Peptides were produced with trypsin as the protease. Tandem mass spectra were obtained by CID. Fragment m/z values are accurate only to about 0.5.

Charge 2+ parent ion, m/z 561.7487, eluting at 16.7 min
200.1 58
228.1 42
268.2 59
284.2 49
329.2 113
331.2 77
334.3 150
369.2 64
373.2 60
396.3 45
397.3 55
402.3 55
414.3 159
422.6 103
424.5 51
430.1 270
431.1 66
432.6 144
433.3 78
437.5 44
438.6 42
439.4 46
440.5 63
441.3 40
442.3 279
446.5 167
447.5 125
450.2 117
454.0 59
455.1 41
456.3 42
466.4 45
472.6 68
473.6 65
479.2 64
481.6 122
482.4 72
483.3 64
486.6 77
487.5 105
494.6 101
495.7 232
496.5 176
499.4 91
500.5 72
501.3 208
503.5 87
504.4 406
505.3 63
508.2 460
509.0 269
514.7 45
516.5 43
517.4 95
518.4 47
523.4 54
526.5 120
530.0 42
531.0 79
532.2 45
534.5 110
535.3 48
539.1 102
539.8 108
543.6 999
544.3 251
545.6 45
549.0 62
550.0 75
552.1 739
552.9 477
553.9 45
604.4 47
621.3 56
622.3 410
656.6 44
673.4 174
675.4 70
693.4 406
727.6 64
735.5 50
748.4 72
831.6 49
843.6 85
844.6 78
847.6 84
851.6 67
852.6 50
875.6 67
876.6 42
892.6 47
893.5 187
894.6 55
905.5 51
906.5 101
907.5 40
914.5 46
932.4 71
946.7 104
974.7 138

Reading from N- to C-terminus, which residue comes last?
Alanine (A)

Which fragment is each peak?
b3 at 331.2 | b4 at 430.1 | b4 M+1 at 431.1 | y5 at 450.2 | b5 at 501.3 | y7 at 622.3 | b7 at 673.4 | y8-H2O at 675.4 | y8 at 693.4 | b10-H2O at 914.5 | b10 at 932.4

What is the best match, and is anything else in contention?
1. TNDVAGDGTTTA (firm)

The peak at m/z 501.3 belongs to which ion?
m/z: 501.3 | Ion: b5 | Description: the first 5 residues (TNDVA), charge 1+